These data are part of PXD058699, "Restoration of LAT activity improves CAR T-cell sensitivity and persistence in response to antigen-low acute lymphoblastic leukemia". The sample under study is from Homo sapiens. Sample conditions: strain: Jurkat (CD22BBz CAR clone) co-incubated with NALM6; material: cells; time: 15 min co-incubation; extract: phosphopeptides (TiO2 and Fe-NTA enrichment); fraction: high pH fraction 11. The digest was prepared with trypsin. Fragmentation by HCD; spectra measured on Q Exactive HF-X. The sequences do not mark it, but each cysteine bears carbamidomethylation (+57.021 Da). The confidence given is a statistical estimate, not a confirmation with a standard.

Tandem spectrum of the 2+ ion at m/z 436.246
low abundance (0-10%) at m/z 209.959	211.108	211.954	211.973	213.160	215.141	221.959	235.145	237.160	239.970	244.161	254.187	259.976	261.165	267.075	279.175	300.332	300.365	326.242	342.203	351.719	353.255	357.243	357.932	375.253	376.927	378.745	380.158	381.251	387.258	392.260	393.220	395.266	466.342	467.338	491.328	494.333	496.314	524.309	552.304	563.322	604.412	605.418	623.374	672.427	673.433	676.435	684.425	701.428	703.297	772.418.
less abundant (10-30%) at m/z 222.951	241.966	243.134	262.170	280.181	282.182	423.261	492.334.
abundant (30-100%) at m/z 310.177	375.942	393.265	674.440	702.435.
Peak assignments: y2-H2O = 262.170; b2 = 267.075; y2 = 280.181; b3-H3PO4 = 282.182; LVL internal = 326.242; VLE internal = 342.203; y3-H2O = 375.253; b3 = 380.158; b4-H3PO4 = 381.251; precursor-H3PO4^2 = 387.258; y3 = 393.265; y4 = 492.334; b5-H3PO4 = 494.333; y5 = 605.418; b6-H3PO4 = 623.374; y6-H3PO4 = 674.440; y6 = 772.418
Best candidate: VS[Phospho]LVLEK[Label:2H(4)], 99%
Calculated monoisotopic mass: 870.4765 Da | Share of listed intensity explained: 37% | Bonds covered: 5 of 6 | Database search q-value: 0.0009 | Source protein: Cingulin (CGN, Q9P2M7) | Position in protein: 337-343 | Taxon: Homo sapiens